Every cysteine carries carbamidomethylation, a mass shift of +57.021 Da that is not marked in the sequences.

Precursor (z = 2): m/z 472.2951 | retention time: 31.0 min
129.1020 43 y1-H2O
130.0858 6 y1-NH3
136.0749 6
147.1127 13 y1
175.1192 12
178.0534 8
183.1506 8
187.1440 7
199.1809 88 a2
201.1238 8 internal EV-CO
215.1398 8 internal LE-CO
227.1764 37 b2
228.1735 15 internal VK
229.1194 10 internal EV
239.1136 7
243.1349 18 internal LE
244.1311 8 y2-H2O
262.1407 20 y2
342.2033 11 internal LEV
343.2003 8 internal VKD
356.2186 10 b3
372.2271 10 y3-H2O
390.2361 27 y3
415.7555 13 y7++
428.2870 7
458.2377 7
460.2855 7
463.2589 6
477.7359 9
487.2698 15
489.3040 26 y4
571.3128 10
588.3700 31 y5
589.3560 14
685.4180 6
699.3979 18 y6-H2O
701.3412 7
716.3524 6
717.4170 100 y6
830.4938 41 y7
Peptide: ILEVVKDK (0.99)
Modifications: none
Formula: C43H78N10O13
Theoretical neutral mass: 942.5750 Da
Error: +0.7 ppm
Intensity explained: 80%
Cleavages seen: 7 of 7
Observed mass: 942.576 Da
Residues the ladder does not order: none

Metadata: Sample from Homo sapiens. Digest: trypsin. Instrument: Orbitrap Eclipse (fragmentation by HCD).